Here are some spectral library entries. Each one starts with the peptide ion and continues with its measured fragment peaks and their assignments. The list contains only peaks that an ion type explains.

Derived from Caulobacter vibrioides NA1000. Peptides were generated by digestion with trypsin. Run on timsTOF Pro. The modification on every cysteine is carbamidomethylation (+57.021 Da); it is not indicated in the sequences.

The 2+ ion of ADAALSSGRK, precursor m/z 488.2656
534.300 = 1.000 <y5>,
647.384 = 0.841 <y6>,
718.422 = 0.413 <y7>,
789.461 = 0.303 <y8>,
447.268 = 0.225 <y4>,
406.207 = 0.198 <b9-18(2+)>,
258.108 = 0.195 <b3>,
975.522 = 0.163 <parent>,
329.145 = 0.132 <b4>,
516.284 = 0.080 <y5-18>,
629.373 = 0.078 <y6-18>,
630.362 = 0.053 <y6-17>,
430.241 = 0.050 <y4-17>,
517.273 = 0.043 <y5-17>,
371.193 = 0.041 <internal DAAL>,
904.483 = 0.039 <y9>,
386.231 = 0.026 <y8-18(2+)>,
360.234 = 0.025 <y3>,
442.228 = 0.023 <b5>,
343.207 = 0.021 <y3-17>,
240.099 = 0.021 <b3-18>,
388.193 = 0.017 <internal SSGR>
Estimated confidence: near certain

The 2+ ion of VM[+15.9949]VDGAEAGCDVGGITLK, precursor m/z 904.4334
1807.857 = 1.000 <parent>,
1090.557 = 0.370 <y11>,
588.369 = 0.316 <y6>,
1019.521 = 0.209 <y10>,
589.264 = 0.200 <b6>,
1219.598 = 0.193 <y12>,
361.245 = 0.179 <y3>,
718.308 = 0.174 <b7>,
461.209 = 0.155 <b4>,
802.470 = 0.155 <y8>,
789.345 = 0.142 <b8>,
346.177 = 0.139 <b3>,
247.110 = 0.131 <b2>,
872.430 = 0.098 <parent-64(2+)>,
518.234 = 0.078 <b5>,
962.499 = 0.072 <y9>,
561.272 = 0.066 <a6>,
687.438 = 0.063 <y7>,
1347.668 = 0.061 <y14>,
419.158 = 0.057 <internal M[+15.9949]VDG>,
474.329 = 0.051 <y4>,
525.270 = 0.041 <b6-64>,
771.338 = 0.036 <b8-18>,
531.356 = 0.030 <y5>,
343.159 = 0.030 <internal VDGA>,
654.312 = 0.030 <b7-64>,
1561.781 = 0.028 <y16>
Estimated confidence: near certain

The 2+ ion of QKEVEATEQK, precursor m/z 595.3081
586.300 = 1.000 <parent-18(2+)>,
1189.607 = 0.497 <parent>,
705.341 = 0.291 <y6>,
576.299 = 0.203 <y5>,
505.260 = 0.190 <y4>,
1061.546 = 0.159 <y9>,
933.454 = 0.147 <y8>,
468.243 = 0.130 <b4-17>,
804.406 = 0.122 <y7>,
239.150 = 0.098 <b2-18>,
240.133 = 0.097 <b2-17>,
369.179 = 0.095 <b3-17>,
898.419 = 0.068 <b8-17>,
687.331 = 0.066 <y6-18>,
915.435 = 0.063 <b8>,
258.143 = 0.057 <y2-17>,
597.289 = 0.050 <b5-17>,
1025.493 = 0.048 <b9-18>,
485.265 = 0.044 <b4>,
275.167 = 0.037 <y2>,
404.211 = 0.035 <y3>,
667.342 = 0.031 <b6-18>,
897.439 = 0.023 <b8-18>,
487.250 = 0.020 <y4-18>
Estimated confidence: near certain